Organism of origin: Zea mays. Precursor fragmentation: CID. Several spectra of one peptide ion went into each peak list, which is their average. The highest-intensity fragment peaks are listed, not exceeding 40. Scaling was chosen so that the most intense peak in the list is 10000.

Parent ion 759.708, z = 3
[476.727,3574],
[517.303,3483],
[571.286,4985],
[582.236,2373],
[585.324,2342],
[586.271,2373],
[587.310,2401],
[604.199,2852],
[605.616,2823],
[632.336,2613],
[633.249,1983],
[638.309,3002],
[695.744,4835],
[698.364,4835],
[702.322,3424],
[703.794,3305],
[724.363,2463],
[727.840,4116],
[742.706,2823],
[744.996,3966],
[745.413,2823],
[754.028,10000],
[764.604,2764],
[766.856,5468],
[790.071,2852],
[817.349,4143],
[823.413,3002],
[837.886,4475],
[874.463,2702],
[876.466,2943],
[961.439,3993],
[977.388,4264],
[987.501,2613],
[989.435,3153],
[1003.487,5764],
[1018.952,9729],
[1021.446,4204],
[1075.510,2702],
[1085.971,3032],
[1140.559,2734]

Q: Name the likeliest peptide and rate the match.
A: KIDETHVEQGHEELDAASLR 0.99

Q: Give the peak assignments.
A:
mz,ion
754.028,p-NH3 3+
1003.487,y9
766.856,b13 2+
727.840,y13 2+
476.727,b8 2+
517.303,y5
702.322,b12 2+
823.413,b7
745.413,y7
1140.559,y10
874.463,y8
632.336,y6
724.363,b6
587.310,b5

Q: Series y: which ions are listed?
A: y5, y6, y7, y8, y9, y10 and y13.

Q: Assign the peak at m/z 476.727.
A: Ion b8 2+ is the peak at m/z 476.727: the first 8 residues (KIDETHVE), charge 2+.

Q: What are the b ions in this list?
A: b5, b6, b7, b8, b12 and b13.